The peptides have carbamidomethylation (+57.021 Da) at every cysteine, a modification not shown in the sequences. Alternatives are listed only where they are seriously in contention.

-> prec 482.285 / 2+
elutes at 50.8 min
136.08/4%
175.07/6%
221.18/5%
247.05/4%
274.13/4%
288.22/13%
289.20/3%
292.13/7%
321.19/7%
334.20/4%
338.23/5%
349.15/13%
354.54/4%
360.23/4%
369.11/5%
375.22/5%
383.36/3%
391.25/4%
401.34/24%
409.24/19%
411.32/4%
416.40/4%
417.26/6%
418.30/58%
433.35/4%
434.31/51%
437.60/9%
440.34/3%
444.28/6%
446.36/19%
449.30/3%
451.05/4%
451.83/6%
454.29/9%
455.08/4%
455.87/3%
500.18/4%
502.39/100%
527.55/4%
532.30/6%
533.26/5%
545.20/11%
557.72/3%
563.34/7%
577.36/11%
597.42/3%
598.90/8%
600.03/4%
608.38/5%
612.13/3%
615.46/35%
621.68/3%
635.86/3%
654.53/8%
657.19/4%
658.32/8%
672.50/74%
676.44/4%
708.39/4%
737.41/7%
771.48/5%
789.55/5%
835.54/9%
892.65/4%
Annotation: 136.08 immonium Y; 175.07 y1; 274.13 b3-H2O; 288.22 y2; 292.13 b3; 321.19 a4; 349.15 b4; 383.36 y3-H2O; 401.34 y3; 409.24 y7-H2O^2+; 418.30 y7^2+; 434.31 a5; 444.28 b5-H2O; 502.39 y4; 545.20 b6-H2O; 563.34 b6; 597.42 y5-H2O; 615.46 y5; 654.53 y6-H2O; 658.32 b7-H2O; 672.50 y6; 676.44 b7; 771.48 b8-H2O; 789.55 b8; 835.54 y7; 892.65 y8
Peptide: AGYGLTILR, high
Molecular formula: C44H74N12O12 | Matched intensity: 71% | Cleavages seen: 8 of 8 | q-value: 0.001

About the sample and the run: Peptides were generated by digestion with trypsin. The fragment scans are low resolution (about ±0.5 m/z).